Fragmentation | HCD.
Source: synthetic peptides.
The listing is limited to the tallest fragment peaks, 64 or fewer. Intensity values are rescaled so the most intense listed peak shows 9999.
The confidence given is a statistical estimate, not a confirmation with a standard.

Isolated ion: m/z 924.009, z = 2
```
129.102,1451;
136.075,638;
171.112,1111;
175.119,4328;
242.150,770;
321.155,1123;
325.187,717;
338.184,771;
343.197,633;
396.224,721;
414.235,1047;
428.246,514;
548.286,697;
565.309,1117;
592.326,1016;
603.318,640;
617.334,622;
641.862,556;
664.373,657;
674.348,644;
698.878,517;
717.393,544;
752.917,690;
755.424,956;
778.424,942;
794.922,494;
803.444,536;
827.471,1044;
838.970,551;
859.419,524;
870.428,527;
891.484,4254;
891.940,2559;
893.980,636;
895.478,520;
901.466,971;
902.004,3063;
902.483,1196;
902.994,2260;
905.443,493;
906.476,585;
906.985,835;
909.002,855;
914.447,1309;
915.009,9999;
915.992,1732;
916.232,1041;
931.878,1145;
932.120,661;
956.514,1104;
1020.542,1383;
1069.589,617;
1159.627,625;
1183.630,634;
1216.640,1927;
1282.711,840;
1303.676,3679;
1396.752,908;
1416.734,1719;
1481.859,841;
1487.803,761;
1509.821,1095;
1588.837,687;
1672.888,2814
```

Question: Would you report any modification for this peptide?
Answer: Negative.

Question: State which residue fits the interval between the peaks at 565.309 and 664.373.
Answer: The distance between the peaks is 99.064, which fits the residue mass of valine (V), 99.068.

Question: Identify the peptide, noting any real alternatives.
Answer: VAATALSGRELNVNIYR, probability 99%

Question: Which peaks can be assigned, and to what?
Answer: {"Imm-Y": 136.08, "b2": 171.11, "y1": 175.12, "b3": 242.15, "y2-NH3": 321.16, "b4-H2O": 325.19, "y2": 338.18, "b4": 343.20, "b5-H2O": 396.22, "b5": 414.24, "y4-NH3": 548.29, "y4": 565.31, "b12(2+)": 592.33, "y10(2+)": 617.33, "b13(2+)": 641.86, "y5": 664.37, "b14(2+)": 698.88, "y12(2+)": 717.39, "y13(2+)": 752.92, "b15(2+)": 755.42, "y6": 778.42, "y14-NH3(2+)": 794.92, "y14(2+)": 803.44, "b9": 827.47, "y15(2+)": 838.97, "prec-H2O(2+)": 915.01, "b10": 956.51, "y8": 1020.54, "b11": 1069.59, "y9-NH3": 1159.63, "b12": 1183.63, "y10-NH3": 1216.64, "b13": 1282.71, "y11-NH3": 1303.68, "b14": 1396.75, "y12-NH3": 1416.73, "y13-NH3": 1487.80, "b15": 1509.82, "y14-NH3": 1588.84, "b16": 1672.89}

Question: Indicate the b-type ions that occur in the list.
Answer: b2, b3, b4, b5, b9, b10, b11, b12, b13, b14, b15 and b16.

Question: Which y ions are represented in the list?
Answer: y1, y2, y4, y5, y6, y8, y10, y12, y13, y14 and y15.

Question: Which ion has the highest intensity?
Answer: The ion prec-H2O(2+) gives the peak at m/z 915.009; it corresponds to the whole peptide after loss of water.

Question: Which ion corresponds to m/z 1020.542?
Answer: That's y8 at m/z 1020.542, in other words the last 8 residues (ELNVNIYR), charge 1+.